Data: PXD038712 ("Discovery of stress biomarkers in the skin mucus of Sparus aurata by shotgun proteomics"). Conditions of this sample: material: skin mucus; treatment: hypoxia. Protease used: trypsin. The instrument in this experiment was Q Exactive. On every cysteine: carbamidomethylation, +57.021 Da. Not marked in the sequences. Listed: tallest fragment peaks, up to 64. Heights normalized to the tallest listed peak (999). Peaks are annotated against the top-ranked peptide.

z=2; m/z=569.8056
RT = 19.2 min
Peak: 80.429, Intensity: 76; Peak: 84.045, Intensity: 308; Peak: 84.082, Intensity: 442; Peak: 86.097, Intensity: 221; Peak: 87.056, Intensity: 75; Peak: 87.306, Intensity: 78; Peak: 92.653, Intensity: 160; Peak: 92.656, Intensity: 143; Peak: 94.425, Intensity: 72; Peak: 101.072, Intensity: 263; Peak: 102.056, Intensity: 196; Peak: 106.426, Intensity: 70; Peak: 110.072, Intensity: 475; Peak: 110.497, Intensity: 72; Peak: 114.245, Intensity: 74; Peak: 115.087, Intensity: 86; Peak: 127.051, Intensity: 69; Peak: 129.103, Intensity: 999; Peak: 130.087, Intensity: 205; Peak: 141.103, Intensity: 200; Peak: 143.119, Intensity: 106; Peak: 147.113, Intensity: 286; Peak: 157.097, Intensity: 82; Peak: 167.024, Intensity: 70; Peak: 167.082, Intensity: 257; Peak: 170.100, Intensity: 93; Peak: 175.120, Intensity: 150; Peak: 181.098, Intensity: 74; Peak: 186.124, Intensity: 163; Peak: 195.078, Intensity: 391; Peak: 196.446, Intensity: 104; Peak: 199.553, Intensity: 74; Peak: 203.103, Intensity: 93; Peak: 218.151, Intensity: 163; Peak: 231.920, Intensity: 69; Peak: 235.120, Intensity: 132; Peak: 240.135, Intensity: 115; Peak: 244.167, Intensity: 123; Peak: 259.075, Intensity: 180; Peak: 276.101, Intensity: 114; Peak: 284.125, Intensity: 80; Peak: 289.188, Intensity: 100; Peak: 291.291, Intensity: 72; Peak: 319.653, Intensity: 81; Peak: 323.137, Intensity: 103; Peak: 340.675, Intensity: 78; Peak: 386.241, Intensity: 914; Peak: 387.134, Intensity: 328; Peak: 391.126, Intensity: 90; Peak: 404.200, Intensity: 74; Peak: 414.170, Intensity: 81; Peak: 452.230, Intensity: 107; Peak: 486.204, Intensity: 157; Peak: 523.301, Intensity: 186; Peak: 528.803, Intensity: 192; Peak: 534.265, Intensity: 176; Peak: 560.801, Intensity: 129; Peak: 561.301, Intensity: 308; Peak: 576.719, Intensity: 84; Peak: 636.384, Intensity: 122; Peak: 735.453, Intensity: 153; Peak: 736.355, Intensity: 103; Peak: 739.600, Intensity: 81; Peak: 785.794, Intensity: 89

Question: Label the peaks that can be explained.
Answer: 147.113 -> y1 +K, 218.151 -> y2 +A, 289.188 -> y3 +A, 386.241 -> y4 +P, 523.301 -> y5 +H, 636.384 -> y6 +L, 735.453 -> y7 +V, 276.101 -> b2 +QM[Oxidation], 129.103 -> y1-H2O, 130.087 -> y1-NH3, 259.075 -> b2-NH3, 387.134 -> b3-NH3, 486.204 -> b4-NH3, 452.230 -> b8-H2O(2+), 101.072 -> a1, 560.801 -> parent-H2O(2+), 235.120 -> int HP, 240.135 -> int PAA, 84.045 -> Q-NH3 immonium, 84.082 -> K-NH3 immonium, 86.097 -> L/I immonium, 110.072 -> H immonium

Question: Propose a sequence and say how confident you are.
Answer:
1. QM[Oxidation]QVLHPAAK 99%

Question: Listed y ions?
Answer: y1, y2, y3, y4, y5, y6 and y7.